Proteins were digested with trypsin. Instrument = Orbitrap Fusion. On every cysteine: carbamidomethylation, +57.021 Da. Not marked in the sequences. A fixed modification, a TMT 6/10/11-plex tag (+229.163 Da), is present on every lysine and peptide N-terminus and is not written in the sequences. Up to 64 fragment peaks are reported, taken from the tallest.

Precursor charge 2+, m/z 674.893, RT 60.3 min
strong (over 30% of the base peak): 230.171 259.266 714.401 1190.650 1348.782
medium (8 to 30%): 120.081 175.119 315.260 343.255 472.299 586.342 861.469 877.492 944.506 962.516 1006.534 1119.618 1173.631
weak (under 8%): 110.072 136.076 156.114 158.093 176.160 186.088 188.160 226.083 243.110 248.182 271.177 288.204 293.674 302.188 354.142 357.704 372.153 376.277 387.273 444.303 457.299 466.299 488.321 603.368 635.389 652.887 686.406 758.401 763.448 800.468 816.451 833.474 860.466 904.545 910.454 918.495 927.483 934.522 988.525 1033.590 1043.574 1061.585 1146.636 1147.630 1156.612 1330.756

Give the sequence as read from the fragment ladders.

The precursor has m/z 674.893 and charge 2+, which gives a neutral mass of 1347.771 Da.

y ions: C-terminus first, starting mass water plus a proton (19.018):
y1 175.119: +156.101 = R
y2 288.204: +113.085 = L/I
y3 387.273: +99.069 = V
y4 488.321: +101.048 = T
y5 635.389: +147.068 = F
y6 763.448: +128.059 = Q
y7 877.492: +114.044 = N
y8 1006.534: +129.042 = E
From the final y ion to the whole peptide (MH+): 342.24 = L/I with the terminal +229.16

b ions: N-terminus first, starting mass one proton (1.007):
b1 343.255: +342.248 = L/I with the terminal +229.16
b2 472.299: +129.044 = E
b3 586.342: +114.043 = N
b4 714.401: +128.059 = Q
b5 861.469: +147.068 = F
b6 962.516: +101.047 = T
b7 1061.585: +99.069 = V
Interval from the last b ion to the full peptide (MH+ less H2O): 269.18 = possibly L/I + R (order not shown)

The sequence assigned to this spectrum is IENQFTVLR, and its computed mass is 1347.771 Da. The masses do not tell L from I, so that choice is not read from the ladders.

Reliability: 0.99
Peaks accounted for: 175.119 (y1) | 288.204 (y2) | 387.273 (y3) | 488.321 (y4) | 635.389 (y5) | 763.448 (y6) | 877.492 (y7) | 1006.534 (y8) | 343.255 (b1) | 472.299 (b2) | 586.342 (b3) | 714.401 (b4) | 861.469 (b5) | 962.516 (b6) | 1061.585 (b7) | 158.093 (y1-NH3) | 271.177 (y2-NH3) | 860.466 (y7-NH3) | 988.525 (y8-H2O) | 944.506 (b6-H2O) | 1043.574 (b7-H2O) | 315.260 (a1) | 444.303 (a2) | 686.406 (a4) | 833.474 (a5) | 934.522 (a6) | 1033.590 (a7) | 1348.782 (parent) | 354.142 (int(ENQ-H2O)) | 372.153 (int(ENQ)) | 120.081 (F immonium) | 230.171 (intact tag)